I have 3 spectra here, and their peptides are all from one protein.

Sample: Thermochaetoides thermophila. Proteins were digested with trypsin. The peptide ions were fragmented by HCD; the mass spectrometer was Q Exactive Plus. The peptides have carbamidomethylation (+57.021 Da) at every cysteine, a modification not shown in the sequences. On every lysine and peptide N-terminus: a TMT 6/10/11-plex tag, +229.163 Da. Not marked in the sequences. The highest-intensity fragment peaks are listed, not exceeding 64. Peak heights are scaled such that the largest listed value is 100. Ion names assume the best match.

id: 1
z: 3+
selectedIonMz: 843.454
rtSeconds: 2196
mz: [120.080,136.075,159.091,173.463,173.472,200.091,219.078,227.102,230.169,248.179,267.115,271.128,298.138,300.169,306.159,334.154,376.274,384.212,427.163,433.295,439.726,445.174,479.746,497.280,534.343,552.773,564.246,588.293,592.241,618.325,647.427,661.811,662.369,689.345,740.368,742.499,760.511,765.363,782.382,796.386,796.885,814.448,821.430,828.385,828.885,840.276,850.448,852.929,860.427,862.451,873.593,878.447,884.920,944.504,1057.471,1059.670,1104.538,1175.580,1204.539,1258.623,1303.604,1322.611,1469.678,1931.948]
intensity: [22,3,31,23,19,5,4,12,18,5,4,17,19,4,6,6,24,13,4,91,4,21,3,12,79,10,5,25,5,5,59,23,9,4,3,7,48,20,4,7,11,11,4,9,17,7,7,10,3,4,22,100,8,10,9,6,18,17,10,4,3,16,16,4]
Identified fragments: 376.274 [y1] | 433.295 [y2] | 534.343 [y3] | 647.427 [y4] | 760.511 [y5] | 873.593 [y6] | 1059.670 [y7] | 618.325 [b4] | 765.363 [b5] | 878.447 [b6] | 1104.538 [b8] | 1175.580 [b9] | 1322.611 [b10] | 1469.678 [b11] | 742.499 [y5-18] | 814.448 [b6-64] | 860.427 [b6-18] | 850.448 [a6] | 219.078 [AM[+15.9949] internal] | 227.102 [PE internal] | 298.138 [PEA internal] | 300.169 [WL internal] | 306.159 [FW-28 internal] | 334.154 [FW internal] | 445.174 [PEAM[+15.9949] internal] | 592.241 [PEAM[+15.9949]F internal] | 120.080 [F immonium] | 159.091 [W immonium] | 230.169 [cleaved tag]
Putative IDs:
#1 TGTEM[+15.9949]LPEAM[+15.9949]FWLLLTGK, confident

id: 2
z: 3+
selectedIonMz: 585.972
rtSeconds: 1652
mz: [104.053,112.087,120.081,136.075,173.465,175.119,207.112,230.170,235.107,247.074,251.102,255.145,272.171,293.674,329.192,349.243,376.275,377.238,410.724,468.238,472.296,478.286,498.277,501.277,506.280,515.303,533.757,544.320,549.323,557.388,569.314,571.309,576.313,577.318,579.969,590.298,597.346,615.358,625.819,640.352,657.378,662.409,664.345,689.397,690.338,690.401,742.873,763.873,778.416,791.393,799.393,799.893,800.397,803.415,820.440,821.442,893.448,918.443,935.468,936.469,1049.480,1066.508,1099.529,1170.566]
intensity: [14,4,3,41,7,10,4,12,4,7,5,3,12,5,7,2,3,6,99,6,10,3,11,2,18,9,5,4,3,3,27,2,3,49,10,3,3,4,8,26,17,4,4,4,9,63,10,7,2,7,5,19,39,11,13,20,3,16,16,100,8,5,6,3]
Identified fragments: 175.119 [y1] | 272.171 [y2] | 515.303 [y4] | 293.674 [y5(2+)] | 657.378 [y6] | 329.192 [y6(2+)] | 820.440 [y7] | 410.724 [y7(2+)] | 935.468 [y8] | 468.238 [y8(2+)] | 1066.508 [y9] | 533.757 [y9(2+)] | 590.298 [y10(2+)] | 625.819 [y11(2+)] | 690.338 [y12(2+)] | 377.238 [b1] | 506.280 [b2] | 577.318 [b3] | 690.401 [b4] | 821.442 [b5] | 936.469 [b6] | 1099.529 [b7] | 1170.566 [b8] | 742.873 [b11(2+)] | 791.393 [b12(2+)] | 255.145 [y2-17] | 498.277 [y4-17] | 569.314 [y5-17] | 640.352 [y6-17] | 803.415 [y7-17] | 1049.480 [y9-17] | 349.243 [a1] | 478.286 [a2] | 549.323 [a3] | 662.409 [a4] | 579.969 [precursor-18(3+)] | 207.112 [YA-28 internal] | 235.107 [YA internal] | 247.074 [MD internal] | 104.053 [M immonium] | 112.087 [R-17 immonium] | 120.081 [F immonium] | 136.075 [Y immonium] | 230.170 [cleaved tag]
Putative IDs:
#1 FEALMDYAASRPR, confident

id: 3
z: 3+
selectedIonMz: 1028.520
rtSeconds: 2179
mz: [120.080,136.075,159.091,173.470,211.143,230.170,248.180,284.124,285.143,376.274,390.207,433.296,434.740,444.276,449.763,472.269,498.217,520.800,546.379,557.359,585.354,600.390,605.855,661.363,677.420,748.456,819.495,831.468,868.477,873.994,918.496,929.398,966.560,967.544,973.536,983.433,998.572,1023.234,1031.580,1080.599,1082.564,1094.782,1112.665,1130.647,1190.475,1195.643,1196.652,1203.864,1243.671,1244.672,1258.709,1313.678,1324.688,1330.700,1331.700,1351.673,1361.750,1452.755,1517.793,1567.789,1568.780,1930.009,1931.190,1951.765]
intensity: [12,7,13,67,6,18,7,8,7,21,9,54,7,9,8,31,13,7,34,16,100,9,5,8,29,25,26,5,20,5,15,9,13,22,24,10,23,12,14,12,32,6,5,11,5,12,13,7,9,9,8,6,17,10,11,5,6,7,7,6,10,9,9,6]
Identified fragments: 376.274 [y1] | 433.296 [y2] | 546.379 [y3] | 677.420 [y4] | 748.456 [y5] | 819.495 [y6] | 966.560 [y7] | 1080.599 [y8] | 1243.671 [y9] | 1330.700 [y10] | 472.269 [b4] | 585.354 [b5] | 868.477 [b8] | 967.544 [b9] | 1082.564 [b10] | 1195.643 [b11] | 1324.688 [b12] | 1452.755 [b13] | 1567.789 [b14] | 1313.678 [y10-17] | 444.276 [a4] | 557.359 [a5] | 211.143 [LP internal] | 284.124 [PGE internal] | 498.217 [PGEVD internal] | 120.080 [F immonium] | 136.075 [Y immonium] | 159.091 [W immonium] | 230.170 [cleaved tag] | 1196.652 [b11 isotope] | 1244.672 [y9 isotope] | 1331.700 [y10 isotope] | 1568.780 [b14 isotope]
Putative IDs:
#1 GGGALPGEVDLEQDWSYNFAAMLGK, confident

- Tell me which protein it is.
  Citrate synthase (CTHT_0010810, G0S0Q0, Chaetomium thermophilum).

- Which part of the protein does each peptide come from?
  TGTEMLPEAMFWLLLTGK (113-130), GGGALPGEVDLEQDWSYNFAAMLGK (226-250), FEALMDYAASRPR (364-376).

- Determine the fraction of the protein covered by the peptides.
  The covered part amounts to 56 of 473 residues (12%).